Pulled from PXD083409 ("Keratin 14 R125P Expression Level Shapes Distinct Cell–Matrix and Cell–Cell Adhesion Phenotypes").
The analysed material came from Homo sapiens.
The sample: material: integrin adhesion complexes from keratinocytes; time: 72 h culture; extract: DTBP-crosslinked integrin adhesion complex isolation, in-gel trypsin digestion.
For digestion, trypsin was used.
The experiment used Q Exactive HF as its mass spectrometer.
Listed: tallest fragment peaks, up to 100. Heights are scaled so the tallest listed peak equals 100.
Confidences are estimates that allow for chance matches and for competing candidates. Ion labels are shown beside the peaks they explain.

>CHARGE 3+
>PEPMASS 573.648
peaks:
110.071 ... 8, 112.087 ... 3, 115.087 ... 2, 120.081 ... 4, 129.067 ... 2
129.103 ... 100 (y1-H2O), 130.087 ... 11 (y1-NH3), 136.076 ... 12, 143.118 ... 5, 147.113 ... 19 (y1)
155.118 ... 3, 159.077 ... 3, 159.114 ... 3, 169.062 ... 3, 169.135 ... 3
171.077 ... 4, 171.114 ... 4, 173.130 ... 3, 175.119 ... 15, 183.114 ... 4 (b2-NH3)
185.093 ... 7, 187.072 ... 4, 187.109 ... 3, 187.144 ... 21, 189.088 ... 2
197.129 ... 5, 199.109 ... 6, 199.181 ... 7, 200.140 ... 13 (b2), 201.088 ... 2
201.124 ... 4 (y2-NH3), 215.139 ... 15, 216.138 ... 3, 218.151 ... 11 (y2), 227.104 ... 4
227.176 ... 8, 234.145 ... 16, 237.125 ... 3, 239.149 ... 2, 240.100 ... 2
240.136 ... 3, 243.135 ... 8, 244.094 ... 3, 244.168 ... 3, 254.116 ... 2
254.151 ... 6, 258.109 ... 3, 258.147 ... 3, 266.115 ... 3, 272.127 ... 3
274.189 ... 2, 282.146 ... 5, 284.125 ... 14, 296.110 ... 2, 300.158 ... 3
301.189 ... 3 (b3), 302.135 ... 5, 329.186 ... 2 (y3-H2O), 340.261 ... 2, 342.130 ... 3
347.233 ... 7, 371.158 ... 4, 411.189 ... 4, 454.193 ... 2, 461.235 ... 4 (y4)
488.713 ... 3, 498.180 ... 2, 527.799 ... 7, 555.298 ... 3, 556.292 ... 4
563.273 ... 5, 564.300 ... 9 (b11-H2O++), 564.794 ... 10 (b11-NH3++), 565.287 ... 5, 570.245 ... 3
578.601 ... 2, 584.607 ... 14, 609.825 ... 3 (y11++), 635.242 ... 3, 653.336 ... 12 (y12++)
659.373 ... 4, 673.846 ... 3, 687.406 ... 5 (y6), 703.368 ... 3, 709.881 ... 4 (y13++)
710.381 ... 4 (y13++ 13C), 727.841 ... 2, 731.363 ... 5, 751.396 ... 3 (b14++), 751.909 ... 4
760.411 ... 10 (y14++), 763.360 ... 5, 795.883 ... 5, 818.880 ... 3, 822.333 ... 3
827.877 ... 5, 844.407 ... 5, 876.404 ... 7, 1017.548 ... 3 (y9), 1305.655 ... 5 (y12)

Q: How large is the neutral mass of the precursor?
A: Take the m/z, subtract 1.00728, multiply what remains by 3, and you get 1717.922 Da.

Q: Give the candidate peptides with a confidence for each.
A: AKTLSSNSDKLLNEAK (confidence 0.99)